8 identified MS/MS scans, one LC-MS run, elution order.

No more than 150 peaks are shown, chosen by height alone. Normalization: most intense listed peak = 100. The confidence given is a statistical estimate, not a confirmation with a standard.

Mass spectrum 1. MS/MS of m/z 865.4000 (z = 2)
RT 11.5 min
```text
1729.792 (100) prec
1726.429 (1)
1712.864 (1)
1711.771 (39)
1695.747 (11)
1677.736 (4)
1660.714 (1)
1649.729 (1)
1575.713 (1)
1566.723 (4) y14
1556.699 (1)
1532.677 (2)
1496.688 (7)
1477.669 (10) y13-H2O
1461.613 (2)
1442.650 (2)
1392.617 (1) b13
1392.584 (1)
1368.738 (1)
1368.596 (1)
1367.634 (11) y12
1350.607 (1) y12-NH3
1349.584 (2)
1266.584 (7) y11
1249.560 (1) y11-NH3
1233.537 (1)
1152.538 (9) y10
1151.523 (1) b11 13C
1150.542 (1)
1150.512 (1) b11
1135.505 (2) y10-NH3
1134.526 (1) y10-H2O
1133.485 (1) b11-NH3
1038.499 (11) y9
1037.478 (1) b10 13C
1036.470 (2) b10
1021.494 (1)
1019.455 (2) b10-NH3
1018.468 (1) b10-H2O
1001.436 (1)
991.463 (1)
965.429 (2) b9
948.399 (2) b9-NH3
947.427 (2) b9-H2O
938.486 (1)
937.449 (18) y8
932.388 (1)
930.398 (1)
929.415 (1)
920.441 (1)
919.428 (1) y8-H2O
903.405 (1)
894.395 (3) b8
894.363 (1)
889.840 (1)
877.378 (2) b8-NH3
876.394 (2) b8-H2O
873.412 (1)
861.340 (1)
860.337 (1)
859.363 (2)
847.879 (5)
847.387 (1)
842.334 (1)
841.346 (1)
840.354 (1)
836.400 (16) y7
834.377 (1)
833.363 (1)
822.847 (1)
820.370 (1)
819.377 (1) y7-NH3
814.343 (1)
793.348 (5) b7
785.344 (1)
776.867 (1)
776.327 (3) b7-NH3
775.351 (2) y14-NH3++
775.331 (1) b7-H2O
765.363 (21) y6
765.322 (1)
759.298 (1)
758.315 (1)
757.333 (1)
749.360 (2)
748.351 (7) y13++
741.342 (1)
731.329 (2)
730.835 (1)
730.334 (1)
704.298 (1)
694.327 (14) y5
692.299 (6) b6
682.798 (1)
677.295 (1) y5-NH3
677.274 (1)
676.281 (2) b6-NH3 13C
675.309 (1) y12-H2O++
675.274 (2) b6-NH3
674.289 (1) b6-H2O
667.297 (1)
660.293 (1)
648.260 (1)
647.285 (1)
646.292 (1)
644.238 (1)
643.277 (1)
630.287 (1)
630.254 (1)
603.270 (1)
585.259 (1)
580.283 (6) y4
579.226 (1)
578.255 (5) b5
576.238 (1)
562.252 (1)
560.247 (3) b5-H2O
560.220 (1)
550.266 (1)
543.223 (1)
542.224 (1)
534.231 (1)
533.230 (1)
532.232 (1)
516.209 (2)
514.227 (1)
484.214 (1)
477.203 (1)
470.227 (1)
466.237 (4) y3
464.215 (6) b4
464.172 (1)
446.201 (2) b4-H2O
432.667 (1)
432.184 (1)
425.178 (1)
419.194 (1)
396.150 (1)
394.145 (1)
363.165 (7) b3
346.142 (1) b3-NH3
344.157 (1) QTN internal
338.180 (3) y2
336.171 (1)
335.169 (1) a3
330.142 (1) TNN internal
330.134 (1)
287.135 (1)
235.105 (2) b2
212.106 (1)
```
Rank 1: YAQTNNTTAANNQYR
Reliability: 99%
Theoretical neutral mass: 1728.7816 Da | Share of listed intensity explained: 70%

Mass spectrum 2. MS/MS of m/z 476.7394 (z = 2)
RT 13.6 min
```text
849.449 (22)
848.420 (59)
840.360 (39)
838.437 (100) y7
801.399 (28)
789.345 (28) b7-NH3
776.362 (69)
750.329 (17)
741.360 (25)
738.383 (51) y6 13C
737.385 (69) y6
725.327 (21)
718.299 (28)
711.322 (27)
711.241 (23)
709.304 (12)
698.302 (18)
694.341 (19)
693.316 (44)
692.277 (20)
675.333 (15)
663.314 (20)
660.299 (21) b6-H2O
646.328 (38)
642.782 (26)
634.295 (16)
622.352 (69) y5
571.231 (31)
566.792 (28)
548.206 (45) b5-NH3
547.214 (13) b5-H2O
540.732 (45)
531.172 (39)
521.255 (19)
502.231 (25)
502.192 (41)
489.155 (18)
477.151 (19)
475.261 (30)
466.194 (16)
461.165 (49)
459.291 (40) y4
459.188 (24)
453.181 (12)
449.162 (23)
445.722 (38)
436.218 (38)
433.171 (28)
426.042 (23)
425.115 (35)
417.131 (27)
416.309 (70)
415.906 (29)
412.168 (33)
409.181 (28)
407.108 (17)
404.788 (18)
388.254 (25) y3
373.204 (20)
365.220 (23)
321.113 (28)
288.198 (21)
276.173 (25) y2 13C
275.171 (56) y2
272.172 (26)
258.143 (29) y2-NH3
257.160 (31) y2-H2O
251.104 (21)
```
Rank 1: NTDYAIQK
Reliability: 99%
Theoretical neutral mass: 951.4662 Da | Share of listed intensity explained: 28%

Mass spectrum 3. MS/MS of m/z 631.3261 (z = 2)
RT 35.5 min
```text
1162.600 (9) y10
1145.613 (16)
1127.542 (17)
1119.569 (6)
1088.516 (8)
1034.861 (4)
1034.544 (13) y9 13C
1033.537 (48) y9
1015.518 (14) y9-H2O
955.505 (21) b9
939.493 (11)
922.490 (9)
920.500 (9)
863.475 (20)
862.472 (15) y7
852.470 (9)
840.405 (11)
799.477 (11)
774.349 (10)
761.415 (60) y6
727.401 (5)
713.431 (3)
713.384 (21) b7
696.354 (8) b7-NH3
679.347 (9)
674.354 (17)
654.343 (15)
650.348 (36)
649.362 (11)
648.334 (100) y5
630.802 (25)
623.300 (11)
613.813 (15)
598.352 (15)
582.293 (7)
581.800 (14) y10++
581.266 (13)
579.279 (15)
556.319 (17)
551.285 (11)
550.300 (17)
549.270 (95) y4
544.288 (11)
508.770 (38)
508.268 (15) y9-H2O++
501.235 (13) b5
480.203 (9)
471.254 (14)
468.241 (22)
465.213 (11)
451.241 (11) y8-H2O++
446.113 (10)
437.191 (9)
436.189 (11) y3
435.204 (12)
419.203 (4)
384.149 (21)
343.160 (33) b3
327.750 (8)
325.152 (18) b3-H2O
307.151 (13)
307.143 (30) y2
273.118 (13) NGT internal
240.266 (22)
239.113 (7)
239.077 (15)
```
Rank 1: VENGTLVIEC(+57.02)K
Reliability: 99%
Theoretical neutral mass: 1260.6384 Da | Share of listed intensity explained: 48%

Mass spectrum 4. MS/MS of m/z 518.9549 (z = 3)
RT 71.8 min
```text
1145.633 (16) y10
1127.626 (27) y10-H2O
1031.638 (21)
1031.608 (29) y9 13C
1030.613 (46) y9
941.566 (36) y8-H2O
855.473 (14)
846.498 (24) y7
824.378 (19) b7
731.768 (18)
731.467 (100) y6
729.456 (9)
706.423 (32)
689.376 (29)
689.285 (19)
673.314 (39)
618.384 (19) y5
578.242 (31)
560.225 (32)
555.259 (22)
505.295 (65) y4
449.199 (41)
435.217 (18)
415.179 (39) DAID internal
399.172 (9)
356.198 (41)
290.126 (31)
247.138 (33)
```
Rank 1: VFYDAIDIIETKK
Reliability: 99%
Theoretical neutral mass: 1553.8341 Da | Share of listed intensity explained: 49%

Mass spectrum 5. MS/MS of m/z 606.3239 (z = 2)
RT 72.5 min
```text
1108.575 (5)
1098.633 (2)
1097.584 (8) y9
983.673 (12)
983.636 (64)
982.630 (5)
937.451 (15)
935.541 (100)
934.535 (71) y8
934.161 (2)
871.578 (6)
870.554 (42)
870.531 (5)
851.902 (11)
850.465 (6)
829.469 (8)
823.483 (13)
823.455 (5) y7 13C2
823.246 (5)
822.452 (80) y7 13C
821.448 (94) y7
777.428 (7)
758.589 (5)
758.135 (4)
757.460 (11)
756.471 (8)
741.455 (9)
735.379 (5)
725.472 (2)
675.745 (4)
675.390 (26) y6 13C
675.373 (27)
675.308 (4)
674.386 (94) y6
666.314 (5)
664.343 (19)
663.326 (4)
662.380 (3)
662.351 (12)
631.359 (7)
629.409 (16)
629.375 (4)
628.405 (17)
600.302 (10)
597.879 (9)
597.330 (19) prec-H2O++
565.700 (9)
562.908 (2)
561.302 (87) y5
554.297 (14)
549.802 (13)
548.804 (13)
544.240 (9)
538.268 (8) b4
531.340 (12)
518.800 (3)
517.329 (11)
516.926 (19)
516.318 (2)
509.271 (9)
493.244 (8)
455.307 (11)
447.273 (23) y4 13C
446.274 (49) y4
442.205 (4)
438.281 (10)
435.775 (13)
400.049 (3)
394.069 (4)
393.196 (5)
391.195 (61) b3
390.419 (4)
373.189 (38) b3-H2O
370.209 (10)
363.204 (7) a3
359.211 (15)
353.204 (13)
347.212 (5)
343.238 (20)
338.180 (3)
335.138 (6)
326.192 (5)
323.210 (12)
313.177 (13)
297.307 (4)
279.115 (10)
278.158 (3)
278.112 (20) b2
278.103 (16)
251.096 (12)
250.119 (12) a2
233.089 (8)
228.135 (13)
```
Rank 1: NYLFLDVTAR
Reliability: 99%
Theoretical neutral mass: 1210.6346 Da | Share of listed intensity explained: 45%

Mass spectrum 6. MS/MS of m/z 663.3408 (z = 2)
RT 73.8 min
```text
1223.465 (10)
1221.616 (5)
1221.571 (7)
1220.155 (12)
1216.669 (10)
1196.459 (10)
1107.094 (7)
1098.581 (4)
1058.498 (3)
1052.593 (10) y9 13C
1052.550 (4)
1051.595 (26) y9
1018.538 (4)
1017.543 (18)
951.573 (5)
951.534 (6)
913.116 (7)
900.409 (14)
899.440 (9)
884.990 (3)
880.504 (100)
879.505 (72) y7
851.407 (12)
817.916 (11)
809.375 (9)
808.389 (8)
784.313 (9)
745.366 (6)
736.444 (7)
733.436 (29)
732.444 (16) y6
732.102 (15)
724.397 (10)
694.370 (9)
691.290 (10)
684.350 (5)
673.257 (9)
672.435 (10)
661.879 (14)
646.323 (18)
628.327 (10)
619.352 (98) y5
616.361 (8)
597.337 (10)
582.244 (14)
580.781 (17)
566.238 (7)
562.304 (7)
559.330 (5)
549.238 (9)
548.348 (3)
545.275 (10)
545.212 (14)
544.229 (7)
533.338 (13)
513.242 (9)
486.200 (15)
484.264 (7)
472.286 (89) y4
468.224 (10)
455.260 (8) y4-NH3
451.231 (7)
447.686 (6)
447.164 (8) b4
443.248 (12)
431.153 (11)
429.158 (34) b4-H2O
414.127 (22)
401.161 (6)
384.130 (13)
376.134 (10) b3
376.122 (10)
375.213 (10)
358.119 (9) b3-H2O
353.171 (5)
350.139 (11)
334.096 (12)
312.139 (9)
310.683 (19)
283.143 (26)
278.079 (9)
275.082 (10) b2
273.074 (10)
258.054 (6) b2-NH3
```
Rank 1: NC(+57.02)TAFLFPSIR
Reliability: 99%
Theoretical neutral mass: 1324.6598 Da | Share of listed intensity explained: 33%

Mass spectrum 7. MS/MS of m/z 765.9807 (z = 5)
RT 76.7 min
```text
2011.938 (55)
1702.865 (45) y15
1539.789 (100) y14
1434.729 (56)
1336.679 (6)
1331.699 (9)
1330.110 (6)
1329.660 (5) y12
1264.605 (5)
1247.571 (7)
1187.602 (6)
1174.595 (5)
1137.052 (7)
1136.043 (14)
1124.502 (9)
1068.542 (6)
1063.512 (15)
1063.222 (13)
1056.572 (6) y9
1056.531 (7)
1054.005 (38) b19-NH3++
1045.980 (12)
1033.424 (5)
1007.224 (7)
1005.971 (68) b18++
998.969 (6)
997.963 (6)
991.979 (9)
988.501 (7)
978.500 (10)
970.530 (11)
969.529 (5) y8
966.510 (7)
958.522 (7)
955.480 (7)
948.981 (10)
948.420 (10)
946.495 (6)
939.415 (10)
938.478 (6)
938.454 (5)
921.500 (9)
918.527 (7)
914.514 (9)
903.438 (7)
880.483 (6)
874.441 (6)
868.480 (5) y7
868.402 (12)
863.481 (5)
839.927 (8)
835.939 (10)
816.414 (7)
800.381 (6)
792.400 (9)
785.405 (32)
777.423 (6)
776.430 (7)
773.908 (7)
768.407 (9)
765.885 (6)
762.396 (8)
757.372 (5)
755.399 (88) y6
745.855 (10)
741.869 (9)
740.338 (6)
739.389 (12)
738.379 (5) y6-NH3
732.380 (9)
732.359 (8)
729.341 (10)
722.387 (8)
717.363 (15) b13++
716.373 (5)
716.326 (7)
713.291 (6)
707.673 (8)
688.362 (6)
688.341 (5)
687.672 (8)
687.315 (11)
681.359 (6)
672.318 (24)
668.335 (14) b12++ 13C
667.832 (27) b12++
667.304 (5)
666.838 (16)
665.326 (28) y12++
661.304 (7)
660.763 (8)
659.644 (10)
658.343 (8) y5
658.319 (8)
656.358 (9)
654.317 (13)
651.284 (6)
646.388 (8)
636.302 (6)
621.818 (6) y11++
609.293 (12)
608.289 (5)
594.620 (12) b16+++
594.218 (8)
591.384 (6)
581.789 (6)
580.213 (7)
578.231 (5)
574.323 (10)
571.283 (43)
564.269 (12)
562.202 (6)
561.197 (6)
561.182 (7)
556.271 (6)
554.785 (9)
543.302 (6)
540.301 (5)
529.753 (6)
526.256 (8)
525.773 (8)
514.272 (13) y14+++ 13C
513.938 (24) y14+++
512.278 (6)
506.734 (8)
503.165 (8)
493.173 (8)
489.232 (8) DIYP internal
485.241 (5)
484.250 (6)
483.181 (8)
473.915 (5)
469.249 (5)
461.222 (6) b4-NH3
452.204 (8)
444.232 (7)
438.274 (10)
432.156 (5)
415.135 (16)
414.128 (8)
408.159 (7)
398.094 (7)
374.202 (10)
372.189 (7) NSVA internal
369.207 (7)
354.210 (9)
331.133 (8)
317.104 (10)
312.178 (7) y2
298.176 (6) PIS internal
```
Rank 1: KFMAEMKPNSVAVFNSNDIYPISADSTLPFAQHR
Reliability: 90%
Theoretical neutral mass: 3824.8655 Da | Share of listed intensity explained: 32%

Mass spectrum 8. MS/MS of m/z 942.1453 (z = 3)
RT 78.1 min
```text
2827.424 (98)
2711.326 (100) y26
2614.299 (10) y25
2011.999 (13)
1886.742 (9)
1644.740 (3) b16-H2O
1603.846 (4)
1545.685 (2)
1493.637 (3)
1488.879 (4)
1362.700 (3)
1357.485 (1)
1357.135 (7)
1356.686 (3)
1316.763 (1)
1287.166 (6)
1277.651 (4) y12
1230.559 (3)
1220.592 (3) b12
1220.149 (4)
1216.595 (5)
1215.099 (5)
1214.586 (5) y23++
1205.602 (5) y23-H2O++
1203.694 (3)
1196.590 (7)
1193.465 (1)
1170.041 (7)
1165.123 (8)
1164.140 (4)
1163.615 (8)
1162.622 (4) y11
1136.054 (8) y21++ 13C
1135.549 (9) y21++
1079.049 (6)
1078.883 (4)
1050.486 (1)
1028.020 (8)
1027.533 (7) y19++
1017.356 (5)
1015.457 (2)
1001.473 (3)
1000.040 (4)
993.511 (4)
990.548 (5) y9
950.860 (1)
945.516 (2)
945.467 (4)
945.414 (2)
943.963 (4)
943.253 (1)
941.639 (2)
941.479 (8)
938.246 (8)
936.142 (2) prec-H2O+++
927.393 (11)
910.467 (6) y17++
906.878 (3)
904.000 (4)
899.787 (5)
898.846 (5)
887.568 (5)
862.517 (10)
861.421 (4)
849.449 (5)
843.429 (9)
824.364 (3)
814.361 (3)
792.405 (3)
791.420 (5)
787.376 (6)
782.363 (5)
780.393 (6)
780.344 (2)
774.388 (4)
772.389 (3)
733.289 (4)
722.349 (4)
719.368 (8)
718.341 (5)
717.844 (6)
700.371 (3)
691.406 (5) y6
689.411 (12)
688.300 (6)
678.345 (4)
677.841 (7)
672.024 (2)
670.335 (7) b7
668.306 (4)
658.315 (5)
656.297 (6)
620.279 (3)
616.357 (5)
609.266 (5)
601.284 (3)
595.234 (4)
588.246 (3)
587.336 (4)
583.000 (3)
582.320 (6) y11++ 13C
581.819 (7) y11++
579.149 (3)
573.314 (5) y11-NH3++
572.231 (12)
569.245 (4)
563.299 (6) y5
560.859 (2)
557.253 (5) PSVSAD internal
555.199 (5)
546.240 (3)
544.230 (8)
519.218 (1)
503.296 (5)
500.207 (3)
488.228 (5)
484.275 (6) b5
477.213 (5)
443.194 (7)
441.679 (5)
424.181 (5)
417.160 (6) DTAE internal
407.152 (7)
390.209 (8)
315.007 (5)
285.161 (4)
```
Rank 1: IPSVSADTAYSQDVIDTAEAVKESLSK
Reliability: 99%
Theoretical neutral mass: 2823.4026 Da | Share of listed intensity explained: 28%

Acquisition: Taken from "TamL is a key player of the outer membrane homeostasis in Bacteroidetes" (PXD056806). The sample was sourced from Flavobacterium johnsoniae. Experimental condition: medium: CYE medium. Proteins were proteolysed with trypsin. Instrument for these spectra: timsTOF Pro.